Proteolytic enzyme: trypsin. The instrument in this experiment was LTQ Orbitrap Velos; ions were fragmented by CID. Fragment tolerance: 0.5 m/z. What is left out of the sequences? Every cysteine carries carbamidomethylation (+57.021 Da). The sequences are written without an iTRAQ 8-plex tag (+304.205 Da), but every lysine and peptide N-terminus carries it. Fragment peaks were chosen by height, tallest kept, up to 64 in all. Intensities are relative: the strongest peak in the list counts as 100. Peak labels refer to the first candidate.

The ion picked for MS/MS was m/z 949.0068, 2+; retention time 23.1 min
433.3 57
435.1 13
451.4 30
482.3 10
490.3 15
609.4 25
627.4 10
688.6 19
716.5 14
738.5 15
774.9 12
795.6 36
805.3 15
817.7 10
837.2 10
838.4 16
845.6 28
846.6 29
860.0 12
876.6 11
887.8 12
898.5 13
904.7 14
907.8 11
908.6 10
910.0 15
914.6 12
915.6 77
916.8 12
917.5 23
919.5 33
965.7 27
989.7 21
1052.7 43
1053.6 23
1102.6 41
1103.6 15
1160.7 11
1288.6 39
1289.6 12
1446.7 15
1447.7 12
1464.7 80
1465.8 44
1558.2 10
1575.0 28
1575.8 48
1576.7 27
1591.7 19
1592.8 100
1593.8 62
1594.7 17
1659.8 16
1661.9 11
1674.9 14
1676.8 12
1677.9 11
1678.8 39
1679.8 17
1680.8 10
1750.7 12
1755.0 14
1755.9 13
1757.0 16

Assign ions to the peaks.
451.4 = y1 | 609.4 = y3 | 738.5 = y4 | 795.6 = y5 | 908.6 = y6 | 965.7 = y7 | 1052.7 = y8 | 1464.7 = y12 | 433.3 = b1 | 490.3 = b2 | 716.5 = b4 | 845.6 = b5 | 989.7 = b7 | 1102.6 = b8 | 1288.6 = b10 | 1446.7 = b12 | 914.6 = b6-H2O | 1053.6 = y8 isotope | 1103.6 = b8 isotope | 1289.6 = b10 isotope | 1447.7 = b12 isotope | 1465.8 = y12 isotope

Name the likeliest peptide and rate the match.
- QGPEESGLGEGTK, probability 99%